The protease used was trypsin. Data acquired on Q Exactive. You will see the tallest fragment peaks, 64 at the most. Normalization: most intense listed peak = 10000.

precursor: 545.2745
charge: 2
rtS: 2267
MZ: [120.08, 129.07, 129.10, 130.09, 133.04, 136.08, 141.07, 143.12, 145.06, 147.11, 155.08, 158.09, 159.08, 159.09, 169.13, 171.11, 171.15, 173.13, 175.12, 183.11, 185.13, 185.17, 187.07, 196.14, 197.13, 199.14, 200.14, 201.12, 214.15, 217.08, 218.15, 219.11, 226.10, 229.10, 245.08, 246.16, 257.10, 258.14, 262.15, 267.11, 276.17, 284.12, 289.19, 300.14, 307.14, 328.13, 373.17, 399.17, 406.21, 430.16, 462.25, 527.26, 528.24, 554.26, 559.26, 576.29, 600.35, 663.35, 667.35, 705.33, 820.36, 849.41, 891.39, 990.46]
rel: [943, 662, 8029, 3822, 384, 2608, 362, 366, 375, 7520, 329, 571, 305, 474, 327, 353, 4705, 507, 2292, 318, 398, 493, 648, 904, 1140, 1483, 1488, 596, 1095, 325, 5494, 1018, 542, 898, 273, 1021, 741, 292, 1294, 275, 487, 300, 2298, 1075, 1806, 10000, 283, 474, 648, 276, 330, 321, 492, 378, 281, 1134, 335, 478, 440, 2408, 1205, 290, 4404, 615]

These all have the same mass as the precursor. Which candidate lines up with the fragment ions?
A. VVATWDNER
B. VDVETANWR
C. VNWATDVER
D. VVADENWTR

Candidate D: VVADENWTR.

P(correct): 90%
Explained peaks: y(1)-NH3 at 158.09, imm W at 159.09, a(2) at 171.15, y(1) at 175.12, b(2) at 199.14, y(2) at 276.17, internal-ADEN at 430.16, y(3) at 462.25, y(4)-NH3 at 559.26, y(4) at 576.29, y(5) at 705.33, y(6) at 820.36, y(7) at 891.39, y(8) at 990.46